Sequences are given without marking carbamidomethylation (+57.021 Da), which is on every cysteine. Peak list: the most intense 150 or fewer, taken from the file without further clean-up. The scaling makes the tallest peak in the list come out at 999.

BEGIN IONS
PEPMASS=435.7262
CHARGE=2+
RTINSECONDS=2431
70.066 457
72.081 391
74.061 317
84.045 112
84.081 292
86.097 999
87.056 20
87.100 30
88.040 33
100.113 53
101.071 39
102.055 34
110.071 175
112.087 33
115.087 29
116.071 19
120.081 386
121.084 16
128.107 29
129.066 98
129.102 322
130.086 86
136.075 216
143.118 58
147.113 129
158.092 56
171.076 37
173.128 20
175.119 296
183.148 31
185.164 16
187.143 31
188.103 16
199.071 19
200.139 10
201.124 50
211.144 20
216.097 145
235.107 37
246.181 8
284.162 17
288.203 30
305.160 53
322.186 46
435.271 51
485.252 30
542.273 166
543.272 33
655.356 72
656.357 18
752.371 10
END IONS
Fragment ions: 175.119 is y1 +R | 322.186 is y2 +F | 485.252 is y3 +Y | 542.273 is y4 +G | 655.356 is y5 +L | 216.097 is b2 +TN | 158.092 is y1-NH3 | 305.160 is y2-NH3 | 752.371 is y6-NH3 | 199.071 is b2-NH3 | 74.061 is a1 | 188.103 is a2 | 86.097 is L/I immonium | 87.056 is N immonium | 112.087 is R-NH3 immonium | 120.081 is F immonium | 136.075 is Y immonium | 87.100 is L/I immonium 13C | 121.084 is F immonium 13C | 543.272 is y4 13C | 656.357 is y5 13C
Top candidate: TNLGYFR (prob. 0.99)
Modifications: none
Formula: C40H59N11O11
Calculated mass: 869.4396 Da
Precursor error: -2.0 ppm
Explained intensity: 52%

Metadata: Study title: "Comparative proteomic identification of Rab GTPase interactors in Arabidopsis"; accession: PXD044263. The analysed material came from Arabidopsis thaliana. Conditions of this sample: strain: Col-0; material: roots; treatment: naphthyl acetic acid; dose: 5 µM; time: 3 days after treatment (17 days growth); medium: 0.3x Murashige and Skoog, 1% sucrose, liquid; extract: anti-GFP co-immunoprecipitation of crosslinked microsomes. The proteins underwent trypsin digestion. Acquired on Q Exactive.